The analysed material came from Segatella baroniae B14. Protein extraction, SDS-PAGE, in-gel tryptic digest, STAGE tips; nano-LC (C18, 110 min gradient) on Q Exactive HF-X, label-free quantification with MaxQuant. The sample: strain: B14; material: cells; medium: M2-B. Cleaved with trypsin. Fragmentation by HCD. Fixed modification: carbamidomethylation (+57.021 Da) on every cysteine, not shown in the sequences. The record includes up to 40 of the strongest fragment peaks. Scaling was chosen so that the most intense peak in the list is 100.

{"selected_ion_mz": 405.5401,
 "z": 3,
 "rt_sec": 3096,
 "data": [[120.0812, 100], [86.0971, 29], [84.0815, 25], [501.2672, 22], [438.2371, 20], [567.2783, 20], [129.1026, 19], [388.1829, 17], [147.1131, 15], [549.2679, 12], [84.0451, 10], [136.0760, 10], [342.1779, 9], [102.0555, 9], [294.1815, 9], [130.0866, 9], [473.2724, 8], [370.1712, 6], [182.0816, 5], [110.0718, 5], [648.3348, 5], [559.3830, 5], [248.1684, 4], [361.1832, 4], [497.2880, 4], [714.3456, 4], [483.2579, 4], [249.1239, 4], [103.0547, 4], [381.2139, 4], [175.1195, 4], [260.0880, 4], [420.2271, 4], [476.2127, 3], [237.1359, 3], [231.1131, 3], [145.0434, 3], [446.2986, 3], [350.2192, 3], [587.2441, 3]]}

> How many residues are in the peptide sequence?
11 amino acid residues.

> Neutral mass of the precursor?
Neutral mass: 1213.598 Da; formula: (m/z − 1.00728) × 3.

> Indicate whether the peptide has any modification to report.
The answer is no.

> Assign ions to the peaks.
y1	147.1131
y2	294.1815
y3	381.2139
y4	438.2371
y5	567.2783
y6	714.3456
b4	388.1829
b5	501.2672
b6	648.3348
y1-H2O	129.1026
y1-NH3	130.0866
y4-H2O	420.2271
y5-H2O	549.2679
b4-H2O	370.1712
b5-H2O	483.2579
a5	473.2724
int. SGD	260.0880
E-H2O immonium	84.0451
K-NH3 immonium	84.0815
L/I immonium	86.0971
E immonium	102.0555
F immonium	120.0812

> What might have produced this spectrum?
KSGDIFEGSFK
P(correct): 0.99

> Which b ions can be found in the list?
b4, b5 and b6.

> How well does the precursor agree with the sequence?
The computed m/z is 405.5399; the error is therefore +0.5 ppm.